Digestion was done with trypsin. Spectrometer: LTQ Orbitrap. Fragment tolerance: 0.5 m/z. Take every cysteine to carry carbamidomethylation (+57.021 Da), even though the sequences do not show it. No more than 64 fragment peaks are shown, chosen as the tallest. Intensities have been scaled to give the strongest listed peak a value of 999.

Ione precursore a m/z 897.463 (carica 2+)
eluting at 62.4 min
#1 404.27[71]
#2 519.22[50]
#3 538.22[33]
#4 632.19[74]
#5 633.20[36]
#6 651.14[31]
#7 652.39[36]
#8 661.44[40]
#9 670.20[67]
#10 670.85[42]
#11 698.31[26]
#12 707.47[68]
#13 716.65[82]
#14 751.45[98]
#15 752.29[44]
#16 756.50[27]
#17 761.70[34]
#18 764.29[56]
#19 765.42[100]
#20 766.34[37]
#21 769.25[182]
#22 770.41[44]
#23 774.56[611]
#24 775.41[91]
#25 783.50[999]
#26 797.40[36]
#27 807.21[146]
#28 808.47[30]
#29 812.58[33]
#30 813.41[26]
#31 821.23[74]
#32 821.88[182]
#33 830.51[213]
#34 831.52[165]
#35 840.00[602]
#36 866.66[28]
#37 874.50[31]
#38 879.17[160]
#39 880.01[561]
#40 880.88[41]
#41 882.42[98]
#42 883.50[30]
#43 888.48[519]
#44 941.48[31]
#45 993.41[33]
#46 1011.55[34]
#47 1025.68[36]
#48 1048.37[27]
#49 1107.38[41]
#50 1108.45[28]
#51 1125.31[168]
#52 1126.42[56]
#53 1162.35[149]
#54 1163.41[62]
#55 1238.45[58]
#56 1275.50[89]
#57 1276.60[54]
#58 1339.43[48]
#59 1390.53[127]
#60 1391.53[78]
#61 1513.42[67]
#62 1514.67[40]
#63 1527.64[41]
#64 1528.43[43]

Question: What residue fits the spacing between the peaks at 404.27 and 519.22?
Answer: Observed 114.95, residue mass 115.03, matched to aspartate (D).

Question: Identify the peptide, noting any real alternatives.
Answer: DLPETLNELHLDHNK[+6.0201]
ID confidence: 99%

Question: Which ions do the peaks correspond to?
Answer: 404.27 is y3; 519.22 is y4; 632.19 is y5; 769.25 is y6; 882.42 is y7; 1011.55 is y8; 1125.31 is y9; 1238.45 is y10; 1339.43 is y11; 670.20 is y11^2; 783.50 is y13^2; 840.00 is y14^2; 1162.35 is b10; 1275.50 is b11; 1390.53 is b12; 1527.64 is b13; 751.45 is y6-H2O; 993.41 is y8-H2O; 1107.38 is y9-H2O; 774.56 is y13-H2O^2; 538.22 is b5-H2O; 651.14 is b6-H2O; 765.42 is b7-H2O; 888.48 is parent-H2O^2; 633.20 is y5 iso1; 770.41 is y6 iso1; 883.50 is y7 iso1; 1126.42 is y9 iso1; 1163.41 is b10 iso1; 1276.60 is b11 iso1; 1391.53 is b12 iso1

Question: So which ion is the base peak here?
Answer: It is y13^2 at m/z 783.50: the last 13 residues (PETLNELHLDHNK), charge 2+.

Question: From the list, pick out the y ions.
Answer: y3, y4, y5, y6, y7, y8, y9, y10, y11, y13 and y14.

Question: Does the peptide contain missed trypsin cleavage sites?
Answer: It has none.